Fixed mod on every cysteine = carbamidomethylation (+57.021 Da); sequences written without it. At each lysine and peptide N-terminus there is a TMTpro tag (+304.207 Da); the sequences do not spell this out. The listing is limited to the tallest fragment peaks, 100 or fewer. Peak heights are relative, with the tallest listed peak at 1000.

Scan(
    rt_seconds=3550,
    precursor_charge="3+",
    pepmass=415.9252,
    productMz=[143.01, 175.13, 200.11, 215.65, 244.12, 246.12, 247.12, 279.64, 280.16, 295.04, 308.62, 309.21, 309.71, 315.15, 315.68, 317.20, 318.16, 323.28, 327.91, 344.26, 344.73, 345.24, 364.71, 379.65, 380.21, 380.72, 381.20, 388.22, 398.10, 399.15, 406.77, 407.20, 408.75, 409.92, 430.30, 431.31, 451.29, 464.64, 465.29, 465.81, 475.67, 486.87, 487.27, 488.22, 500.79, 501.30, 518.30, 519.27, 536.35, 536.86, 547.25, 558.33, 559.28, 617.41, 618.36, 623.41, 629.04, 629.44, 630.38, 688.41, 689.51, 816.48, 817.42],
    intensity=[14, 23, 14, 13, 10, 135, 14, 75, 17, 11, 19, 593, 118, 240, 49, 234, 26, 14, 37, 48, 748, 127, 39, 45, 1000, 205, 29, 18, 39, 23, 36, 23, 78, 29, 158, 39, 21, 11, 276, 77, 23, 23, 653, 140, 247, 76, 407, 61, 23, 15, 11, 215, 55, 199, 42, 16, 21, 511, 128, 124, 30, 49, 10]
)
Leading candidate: NVVAAGLAAR
Assignment confidence: secure, 99%
Other contenders: none
PTMs: only the fixed ones
Formula: C48[13C]7H97N15[15N]2O15
Theoretical neutral mass: 1244.7526 Da
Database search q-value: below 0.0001
Source protein: S-adenosylmethionine synthase (metK, A0A291Q450)
Precursor neutral mass: 1244.754 Da
Order taken from the database: N1-V2
Assignments:
380.21 b5^2
344.73 b4^2
487.27 y5
309.21 b3^2
629.44 y7
518.30 b2
465.29 b7^2
500.79 b8^2
315.15 y7^2
317.20 y3
558.33 y6
617.41 b3
430.30 y4
488.22 y5 13C
246.12 y2
630.38 y7 13C
688.41 b4
408.75 b6^2
279.64 y6^2
519.27 b2 13C
559.28 y6 13C
816.48 b6
618.36 b3 13C
431.31 y4 13C
364.71 y8^2
689.51 b4 13C
536.35 b9^2
175.13 y1
817.42 b6 13C

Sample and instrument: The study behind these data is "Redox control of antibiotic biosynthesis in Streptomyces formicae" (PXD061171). The sample is from Streptomyces formicae. Experimental condition: material: whole-cell biomass; medium: SFM agar; time: 5 days growth. Digested with trypsin. Note that the data were acquired on Orbitrap Eclipse with CID fragmentation. Fragments were measured at unit resolution, so match them within 0.5 m/z.